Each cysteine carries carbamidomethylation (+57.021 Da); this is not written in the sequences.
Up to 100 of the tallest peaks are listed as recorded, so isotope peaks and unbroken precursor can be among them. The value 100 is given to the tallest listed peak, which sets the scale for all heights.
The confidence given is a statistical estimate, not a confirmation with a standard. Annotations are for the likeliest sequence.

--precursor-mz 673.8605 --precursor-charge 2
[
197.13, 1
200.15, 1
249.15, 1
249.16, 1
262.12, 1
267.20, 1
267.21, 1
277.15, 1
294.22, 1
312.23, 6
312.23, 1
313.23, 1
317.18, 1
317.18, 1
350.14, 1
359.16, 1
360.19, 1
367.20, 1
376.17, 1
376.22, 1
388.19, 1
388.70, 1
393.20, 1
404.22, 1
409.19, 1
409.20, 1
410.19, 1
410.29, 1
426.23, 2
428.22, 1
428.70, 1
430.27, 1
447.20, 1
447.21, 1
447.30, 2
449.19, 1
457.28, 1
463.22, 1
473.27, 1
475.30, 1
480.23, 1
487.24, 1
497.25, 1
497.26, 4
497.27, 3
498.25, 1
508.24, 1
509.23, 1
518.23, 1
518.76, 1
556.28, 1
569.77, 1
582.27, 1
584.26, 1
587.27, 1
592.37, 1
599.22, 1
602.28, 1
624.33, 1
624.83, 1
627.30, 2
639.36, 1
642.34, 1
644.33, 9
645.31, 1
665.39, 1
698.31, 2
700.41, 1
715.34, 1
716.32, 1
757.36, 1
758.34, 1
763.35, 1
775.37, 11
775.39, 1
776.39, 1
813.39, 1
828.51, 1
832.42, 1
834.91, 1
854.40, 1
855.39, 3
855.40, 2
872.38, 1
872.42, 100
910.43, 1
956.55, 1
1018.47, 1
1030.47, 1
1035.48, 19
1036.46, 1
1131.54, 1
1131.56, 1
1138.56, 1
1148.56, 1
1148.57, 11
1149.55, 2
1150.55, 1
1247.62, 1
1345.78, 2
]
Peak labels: 426.23 y3 +HNR | 497.26 y4 +A | 644.33 y5 +F | 775.37 y6 +M | 388.19 y6++ | 872.42 y7 +P | 1035.48 y8 +Y | 1148.56 y9 +L | 1247.62 y10 +V | 624.33 y10++ | 312.23 b3 +VVL | 409.20 y3-NH3 | 480.23 y4-NH3 | 627.30 y5-NH3 | 758.34 y6-NH3 | 855.39 y7-NH3 | 1018.47 y8-NH3 | 1131.54 y9-NH3 | 294.22 b3-H2O | 457.28 b4-H2O | 249.16 internal LY-CO | 277.15 internal LY | 698.31 internal PMFAHN | 624.83 y10++ isotope
Proposed sequence: VVLYPMFAHNR [high, 99%]
PTMs: none
Formula: C63H95N17O14S
Mass error: +7.4 ppm
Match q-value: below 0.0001

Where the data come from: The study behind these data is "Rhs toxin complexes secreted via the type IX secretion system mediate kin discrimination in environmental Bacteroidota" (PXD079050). The sample comes from Chryseobacterium nematophagum. The sample: material: culture supernatant (secreted proteins); time: overnight culture; extract: TCA precipitation. Cleaved with trypsin. Measured on timsTOF HT.